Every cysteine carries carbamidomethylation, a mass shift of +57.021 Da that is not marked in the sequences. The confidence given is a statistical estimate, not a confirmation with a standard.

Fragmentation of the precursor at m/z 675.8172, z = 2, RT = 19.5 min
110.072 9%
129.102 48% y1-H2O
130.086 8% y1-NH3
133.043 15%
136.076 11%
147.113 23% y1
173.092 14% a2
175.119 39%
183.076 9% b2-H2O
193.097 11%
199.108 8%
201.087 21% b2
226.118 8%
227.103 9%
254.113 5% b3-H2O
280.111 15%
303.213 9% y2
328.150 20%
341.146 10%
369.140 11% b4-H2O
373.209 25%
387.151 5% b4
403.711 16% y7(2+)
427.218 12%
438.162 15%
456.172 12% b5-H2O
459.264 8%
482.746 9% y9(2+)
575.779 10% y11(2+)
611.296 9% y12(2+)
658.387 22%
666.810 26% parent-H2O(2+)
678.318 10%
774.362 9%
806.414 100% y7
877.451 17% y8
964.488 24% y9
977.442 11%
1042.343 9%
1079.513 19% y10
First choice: EAADSAPSFGDRK
Confidence: very strong, 99%
Modified residues: none; Chemical formula: C56H87N17O22; Calculated mass: 1349.6212 Da; Share of listed intensity explained: 59%; Backbone bonds with an ion: 8 of 12; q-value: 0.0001; Order not shown by the fragments: P7-D11

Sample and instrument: Protease for the digest: trypsin.